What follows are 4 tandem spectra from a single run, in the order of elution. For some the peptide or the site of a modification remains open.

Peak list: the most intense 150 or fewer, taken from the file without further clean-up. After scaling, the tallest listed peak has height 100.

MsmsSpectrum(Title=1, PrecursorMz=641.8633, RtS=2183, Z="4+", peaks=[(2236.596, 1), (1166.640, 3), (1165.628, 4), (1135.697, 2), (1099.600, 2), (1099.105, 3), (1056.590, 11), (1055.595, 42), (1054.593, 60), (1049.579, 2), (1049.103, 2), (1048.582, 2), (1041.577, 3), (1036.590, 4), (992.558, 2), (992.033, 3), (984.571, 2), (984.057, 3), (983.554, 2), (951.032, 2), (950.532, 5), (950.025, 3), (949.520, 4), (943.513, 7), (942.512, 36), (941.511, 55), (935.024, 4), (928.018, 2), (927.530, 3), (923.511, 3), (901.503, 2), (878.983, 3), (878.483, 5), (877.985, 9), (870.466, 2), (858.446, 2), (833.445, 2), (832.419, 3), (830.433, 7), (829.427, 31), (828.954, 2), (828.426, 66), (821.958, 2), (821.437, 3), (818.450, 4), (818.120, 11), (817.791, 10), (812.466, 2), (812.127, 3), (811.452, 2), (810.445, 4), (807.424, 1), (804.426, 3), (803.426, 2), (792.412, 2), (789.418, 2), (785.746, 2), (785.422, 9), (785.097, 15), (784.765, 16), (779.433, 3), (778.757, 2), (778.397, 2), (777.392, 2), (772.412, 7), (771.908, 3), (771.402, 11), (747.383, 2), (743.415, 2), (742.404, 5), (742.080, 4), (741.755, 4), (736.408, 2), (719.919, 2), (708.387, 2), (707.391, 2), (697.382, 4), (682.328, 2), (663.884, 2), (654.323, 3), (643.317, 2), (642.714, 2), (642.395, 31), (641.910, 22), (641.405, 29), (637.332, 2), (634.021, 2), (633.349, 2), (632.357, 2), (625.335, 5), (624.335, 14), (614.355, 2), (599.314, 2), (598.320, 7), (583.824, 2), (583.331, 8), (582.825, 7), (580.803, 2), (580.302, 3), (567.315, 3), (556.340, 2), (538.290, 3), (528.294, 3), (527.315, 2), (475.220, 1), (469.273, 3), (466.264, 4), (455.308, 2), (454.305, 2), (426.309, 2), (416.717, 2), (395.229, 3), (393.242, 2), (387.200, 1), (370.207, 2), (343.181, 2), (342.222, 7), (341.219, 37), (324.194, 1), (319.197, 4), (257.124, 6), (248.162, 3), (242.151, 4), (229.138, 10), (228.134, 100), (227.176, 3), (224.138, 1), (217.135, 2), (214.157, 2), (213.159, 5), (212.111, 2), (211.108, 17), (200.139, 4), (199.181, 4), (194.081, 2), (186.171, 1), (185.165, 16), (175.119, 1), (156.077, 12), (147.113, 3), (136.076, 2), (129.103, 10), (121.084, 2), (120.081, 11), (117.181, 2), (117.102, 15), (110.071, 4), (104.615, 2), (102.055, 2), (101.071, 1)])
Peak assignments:
* 185.165 = a2
* 784.765 = y19+++
* 785.097 = y19+++ isotope
* 156.077 = y1
* 818.120 = y20+++ isotope
* 817.791 = y20+++
* 877.985 = b14++
* 598.320 = y5
* 257.124 = y2
* 213.159 = b2
* 878.483 = b14++ isotope
* 697.382 = y6
* 741.755 = y18+++
* 110.071 = H immonium
* 818.450 = y20+++ 2nd isotope
* 935.024 = y15++
* 580.302 = y5-H2O
* 469.273 = y4
* 984.057 = y16++ isotope
* 878.983 = b14++ 2nd isotope
* 370.207 = y3
* 983.554 = y16++
* 1048.582 = b17++
* 102.055 = E immonium
* 324.194 = b3-H2O
Candidate: IVETRPLSKLKC(pam)WELVEVLTH (prob. 55%) / none of these (prob. 45%)

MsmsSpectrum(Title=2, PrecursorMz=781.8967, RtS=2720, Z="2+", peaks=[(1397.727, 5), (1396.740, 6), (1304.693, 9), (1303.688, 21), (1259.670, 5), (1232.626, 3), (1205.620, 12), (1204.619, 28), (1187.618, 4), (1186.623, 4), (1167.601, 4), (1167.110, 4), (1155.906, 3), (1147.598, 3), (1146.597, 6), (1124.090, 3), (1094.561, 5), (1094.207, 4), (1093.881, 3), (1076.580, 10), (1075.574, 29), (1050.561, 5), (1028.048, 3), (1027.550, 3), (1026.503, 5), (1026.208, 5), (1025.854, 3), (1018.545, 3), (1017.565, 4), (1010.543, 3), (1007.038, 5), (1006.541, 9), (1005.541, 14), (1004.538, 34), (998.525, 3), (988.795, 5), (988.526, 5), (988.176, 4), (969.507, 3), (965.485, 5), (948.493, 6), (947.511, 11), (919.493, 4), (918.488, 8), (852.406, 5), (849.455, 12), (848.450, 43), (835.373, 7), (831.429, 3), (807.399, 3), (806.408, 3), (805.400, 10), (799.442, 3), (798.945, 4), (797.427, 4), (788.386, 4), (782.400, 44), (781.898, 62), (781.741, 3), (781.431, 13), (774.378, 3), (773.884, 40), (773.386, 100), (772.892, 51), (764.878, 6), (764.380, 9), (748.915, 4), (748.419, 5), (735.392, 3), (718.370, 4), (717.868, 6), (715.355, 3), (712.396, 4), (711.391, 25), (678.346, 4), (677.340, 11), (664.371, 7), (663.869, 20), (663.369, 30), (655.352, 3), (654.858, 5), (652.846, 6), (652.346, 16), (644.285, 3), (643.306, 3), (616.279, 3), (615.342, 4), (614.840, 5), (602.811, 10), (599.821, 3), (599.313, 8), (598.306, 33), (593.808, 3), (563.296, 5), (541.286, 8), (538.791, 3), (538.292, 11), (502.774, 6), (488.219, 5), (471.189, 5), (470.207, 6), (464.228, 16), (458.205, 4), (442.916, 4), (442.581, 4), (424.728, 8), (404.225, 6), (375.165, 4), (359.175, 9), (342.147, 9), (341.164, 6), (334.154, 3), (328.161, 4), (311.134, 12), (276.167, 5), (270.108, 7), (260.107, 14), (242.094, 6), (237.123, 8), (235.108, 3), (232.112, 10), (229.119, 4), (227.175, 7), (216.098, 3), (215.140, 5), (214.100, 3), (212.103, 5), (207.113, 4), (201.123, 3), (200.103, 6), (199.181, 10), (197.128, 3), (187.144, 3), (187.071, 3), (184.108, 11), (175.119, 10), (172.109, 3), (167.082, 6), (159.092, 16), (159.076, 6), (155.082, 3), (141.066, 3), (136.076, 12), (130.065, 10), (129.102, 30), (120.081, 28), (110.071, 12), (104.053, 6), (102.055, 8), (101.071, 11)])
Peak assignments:
* 773.386 = parent-NH3++
* 781.898 = parent++
* 772.892 = parent-H2O++
* 782.400 = parent++ isotope
* 848.450 = y7
* 773.884 = parent-NH3++ isotope
* 1004.538 = y9
* 598.306 = y5
* 1075.574 = y10
* 1204.619 = y11
* 711.391 = y6
* 1303.688 = y12
* 652.346 = y12++
* 260.107 = b2
* 1005.541 = y9 isotope
* 849.455 = y7 isotope
* 1205.620 = y11 isotope
* 110.071 = H immonium
* 538.292 = y10++
* 101.071 = a1
* 947.511 = y8
* 175.119 = y1
* 232.112 = a2
* 602.811 = y11++
* 1076.580 = y10 isotope
* 359.175 = b3
* 1006.541 = y9 2nd isotope
* 342.147 = b3-NH3
* 1304.693 = y12 isotope
* 599.313 = y5 isotope
* 102.055 = E immonium
* 541.286 = y4
* 424.728 = y7++
* 835.373 = b8-NH3
* 104.053 = M immonium
* 404.225 = y3
* 502.774 = y9++
* 242.094 = b2-H2O
* 717.868 = y13++
* 470.207 = b4-H2O
* 652.846 = y12++ isotope
* 341.164 = b3-H2O
* 852.406 = b8
* 471.189 = b4-NH3
* 276.167 = y2
* 488.219 = b4
* 965.485 = b9
* 712.396 = y6 isotope
* 718.370 = y13++ isotope
* 229.119 = int. VE
* 538.791 = y10++ isotope
* 593.808 = y11-H2O++
* 831.429 = y7-NH3
* 774.378 = parent-NH3++ 2nd isotope
* 616.279 = b6
* 201.123 = int. VE-CO
Candidate: QMVEAGVHLGHQTR (prob. 99%)
Modified residues: none
Precursor error: +0.3 ppm
Bond coverage: 13 of 13
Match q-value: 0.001
Protein match: Small ribosomal subunit protein uS2 (rpsB, B2UPX6)
Species: Akkermansia muciniphila
Residues the ladder does not order: none

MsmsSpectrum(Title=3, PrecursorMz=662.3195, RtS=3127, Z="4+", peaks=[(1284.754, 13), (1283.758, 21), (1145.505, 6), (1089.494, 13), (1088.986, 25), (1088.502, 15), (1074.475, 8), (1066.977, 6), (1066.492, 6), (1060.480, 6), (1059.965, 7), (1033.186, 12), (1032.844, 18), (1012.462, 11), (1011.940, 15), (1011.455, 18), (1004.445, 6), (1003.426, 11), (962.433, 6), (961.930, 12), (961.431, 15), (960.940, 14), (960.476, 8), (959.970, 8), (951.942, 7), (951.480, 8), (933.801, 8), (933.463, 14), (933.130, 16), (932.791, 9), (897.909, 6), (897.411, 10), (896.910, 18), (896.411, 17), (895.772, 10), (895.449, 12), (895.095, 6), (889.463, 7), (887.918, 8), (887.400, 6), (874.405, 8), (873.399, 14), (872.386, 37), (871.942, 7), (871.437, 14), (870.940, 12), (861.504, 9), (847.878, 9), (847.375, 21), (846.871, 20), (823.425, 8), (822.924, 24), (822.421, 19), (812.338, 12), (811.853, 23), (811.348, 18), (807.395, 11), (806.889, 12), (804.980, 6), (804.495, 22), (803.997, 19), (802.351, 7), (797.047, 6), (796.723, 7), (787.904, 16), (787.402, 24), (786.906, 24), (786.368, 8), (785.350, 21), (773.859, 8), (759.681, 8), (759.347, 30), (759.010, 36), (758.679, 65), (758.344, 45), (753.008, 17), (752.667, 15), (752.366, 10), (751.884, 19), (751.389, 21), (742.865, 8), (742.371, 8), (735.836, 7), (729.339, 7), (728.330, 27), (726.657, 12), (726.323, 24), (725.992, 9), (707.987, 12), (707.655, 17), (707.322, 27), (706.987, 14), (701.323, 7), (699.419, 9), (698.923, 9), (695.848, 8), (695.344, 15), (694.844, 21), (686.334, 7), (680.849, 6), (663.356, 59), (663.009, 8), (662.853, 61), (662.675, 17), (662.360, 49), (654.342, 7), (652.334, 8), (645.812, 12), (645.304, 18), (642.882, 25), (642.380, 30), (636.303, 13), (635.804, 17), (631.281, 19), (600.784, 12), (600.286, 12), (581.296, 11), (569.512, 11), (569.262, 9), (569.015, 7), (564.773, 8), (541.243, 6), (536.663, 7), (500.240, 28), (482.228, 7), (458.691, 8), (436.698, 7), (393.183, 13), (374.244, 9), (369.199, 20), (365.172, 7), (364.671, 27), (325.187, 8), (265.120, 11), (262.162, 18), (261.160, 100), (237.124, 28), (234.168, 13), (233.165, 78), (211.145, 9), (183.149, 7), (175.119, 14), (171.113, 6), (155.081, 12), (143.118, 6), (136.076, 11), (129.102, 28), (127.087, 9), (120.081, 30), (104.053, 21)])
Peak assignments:
* 261.160 = b2
* 233.165 = a2
* 758.679 = y22+++ isotope
* 758.344 = y22+++
* 872.386 = y8
* 759.010 = y22+++ 2nd isotope
* 120.081 = F immonium
* 759.347 = y22+++ 3rd isotope
* 500.240 = y4
* 728.330 = y6
* 364.671 = y6++
* 707.322 = y20+++ isotope
* 726.323 = y21+++ isotope
* 811.853 = y15++ isotope
* 104.053 = M immonium
* 785.350 = y7
* 847.375 = y16++ isotope
* 369.199 = y3
* 846.871 = y16++
* 631.281 = y5
* 262.162 = b2 isotope
* 896.910 = y17++ isotope
* 811.348 = y15++
* 1011.455 = y19++
* 896.411 = y17++
* 707.655 = y20+++ 2nd isotope
* 1088.502 = y21++
* 175.119 = y1
* 706.987 = y20+++
* 393.183 = y7++
* 234.168 = a2 isotope
* 155.081 = int. PG
* 726.657 = y21+++ 2nd isotope
* 707.987 = y20+++ 3rd isotope
* 581.296 = int. PGPTEV
* 1003.426 = y9
* 897.411 = y17++ 2nd isotope
* 725.992 = y21+++
* 211.145 = int. IP
* 374.244 = b3
* 847.878 = y16++ 2nd isotope
* 127.087 = int. PG-CO
* 1074.475 = y10
* 436.698 = y8++
* 482.228 = y4-H2O
* 729.339 = y6 isotope
* 365.172 = y6++ isotope
* 1059.965 = y20++
* 183.149 = int. IP-CO
* 802.351 = y15-H2O++
* 143.118 = int. VA-CO
* 171.113 = int. VA
* 897.909 = y17++ 3rd isotope
* 1145.505 = y11
* 541.243 = y15+++
* 887.400 = y17-H2O++
Candidate: LFIPGPTEVAPEVLAAMSGPMMGHR, carrying a calcium ion in place of two protons (+37.947 Da) at an undetermined site (prob. 90%)
Protein match: Alanine--glyoxylate transaminase (Amuc_0703, B2UQ05)
Species: Akkermansia muciniphila

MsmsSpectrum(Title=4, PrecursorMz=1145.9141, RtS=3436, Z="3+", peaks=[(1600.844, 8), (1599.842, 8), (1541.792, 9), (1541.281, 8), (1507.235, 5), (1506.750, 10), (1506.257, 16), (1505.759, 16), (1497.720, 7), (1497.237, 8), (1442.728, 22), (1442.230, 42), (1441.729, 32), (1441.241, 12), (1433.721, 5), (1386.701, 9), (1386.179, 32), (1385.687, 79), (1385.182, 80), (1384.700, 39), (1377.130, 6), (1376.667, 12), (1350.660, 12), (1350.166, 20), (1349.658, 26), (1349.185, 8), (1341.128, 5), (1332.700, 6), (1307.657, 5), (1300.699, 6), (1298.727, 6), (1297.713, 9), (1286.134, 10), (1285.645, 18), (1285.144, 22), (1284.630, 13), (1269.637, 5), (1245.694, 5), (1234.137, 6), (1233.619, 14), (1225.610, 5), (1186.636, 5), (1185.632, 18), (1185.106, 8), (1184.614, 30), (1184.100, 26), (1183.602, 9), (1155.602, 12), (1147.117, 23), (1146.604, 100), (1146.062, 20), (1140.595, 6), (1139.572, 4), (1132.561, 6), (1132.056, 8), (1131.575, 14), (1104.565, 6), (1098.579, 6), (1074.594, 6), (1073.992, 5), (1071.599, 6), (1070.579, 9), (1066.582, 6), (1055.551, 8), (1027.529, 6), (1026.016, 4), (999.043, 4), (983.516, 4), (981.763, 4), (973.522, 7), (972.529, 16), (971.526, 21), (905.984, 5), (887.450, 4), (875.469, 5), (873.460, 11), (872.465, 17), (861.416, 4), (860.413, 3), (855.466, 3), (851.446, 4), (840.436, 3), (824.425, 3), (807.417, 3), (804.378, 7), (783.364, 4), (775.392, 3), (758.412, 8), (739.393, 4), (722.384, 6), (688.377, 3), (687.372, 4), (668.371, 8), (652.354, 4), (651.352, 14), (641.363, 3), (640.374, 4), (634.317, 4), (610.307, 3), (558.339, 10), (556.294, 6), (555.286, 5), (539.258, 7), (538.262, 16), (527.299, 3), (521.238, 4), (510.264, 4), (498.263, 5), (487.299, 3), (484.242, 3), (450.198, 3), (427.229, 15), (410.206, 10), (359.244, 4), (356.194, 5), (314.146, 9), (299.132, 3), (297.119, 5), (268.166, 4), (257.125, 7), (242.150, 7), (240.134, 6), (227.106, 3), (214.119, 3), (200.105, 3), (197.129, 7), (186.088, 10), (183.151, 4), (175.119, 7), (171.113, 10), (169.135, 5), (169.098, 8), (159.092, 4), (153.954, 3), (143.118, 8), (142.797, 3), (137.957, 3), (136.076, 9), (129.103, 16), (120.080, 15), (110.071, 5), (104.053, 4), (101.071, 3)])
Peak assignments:
* 971.526 = y9
* 872.465 = y8
* 538.262 = b6-NH3
* 972.529 = y9 isotope
* 427.229 = b5
* 651.352 = b7-NH3
* 1284.630 = y24++
* 410.206 = b5-NH3
* 558.339 = y5
* 171.113 = b2
* 1297.713 = y12
* 1070.579 = y10
* 1183.602 = y22++
* 314.146 = int. NAQ
* 758.412 = y7
* 143.118 = a2
* 1600.844 = y15 isotope
* 1599.842 = y15
* 668.371 = b7
* 175.119 = y1
* 242.150 = b3
* 257.125 = int. ANA
* 722.384 = b8-NH3
* 1298.727 = y12 isotope
* 1104.565 = y20++
* 356.194 = b4
* 555.286 = b6
* 359.244 = y3
* 640.374 = a7
* 652.354 = b7-NH3 isotope
* 687.372 = y6
* 104.053 = M immonium
* 101.071 = Q immonium
* 487.299 = y4
Candidate: GIANAQIAECVGTVQEMVNTSINVVNAEAQLAR + a sodium ion in place of a proton (+21.982 Da) (site open) (prob. 90%)
Protein match: MotA/TolQ/ExbB proton channel (Amuc_0548, B2UP16)
Species: Akkermansia muciniphila

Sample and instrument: The analysed material came from Akkermansia muciniphila ATCC BAA-835. Sample details: strain: MucT (ATCC BAA-835); material: cells; medium: basal medium; treatment: vehicle control; time: 21 h. Digested with trypsin. Fragment spectra were generated by HCD and measured on Orbitrap Exploris 480.